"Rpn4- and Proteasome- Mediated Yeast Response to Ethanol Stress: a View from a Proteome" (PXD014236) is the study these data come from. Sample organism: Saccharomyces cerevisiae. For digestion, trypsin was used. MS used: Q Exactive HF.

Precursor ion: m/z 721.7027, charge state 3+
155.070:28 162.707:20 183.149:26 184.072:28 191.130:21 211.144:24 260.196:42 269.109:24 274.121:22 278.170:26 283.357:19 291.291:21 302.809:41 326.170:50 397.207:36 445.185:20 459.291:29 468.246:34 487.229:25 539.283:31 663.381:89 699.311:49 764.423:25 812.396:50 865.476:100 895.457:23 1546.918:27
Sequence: APLDAAC(cam)LLGC(cam)GVTTGFGAALK
Conf.: strong, 90%
Lower-ranked matches: -
Molecular formula: C94H155N25O29S2; Intensity explained: 65%; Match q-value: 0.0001; Organism: Saccharomyces cerevisiae; Order not fixed by the main ion series: A1-D4, L9-V13, G16-F17, G18-A20, L21-K22
Peak labels: 183.15 int PL-CO, 211.14 int PL, 260.20 y2, 274.12 int C(cam)L, 326.17 int PLD, 397.21 b4, 459.29 y5, 468.25 b5, 539.28 b6, 663.38 y7, 699.31 b7, 764.42 y8, 812.40 b8, 865.48 y9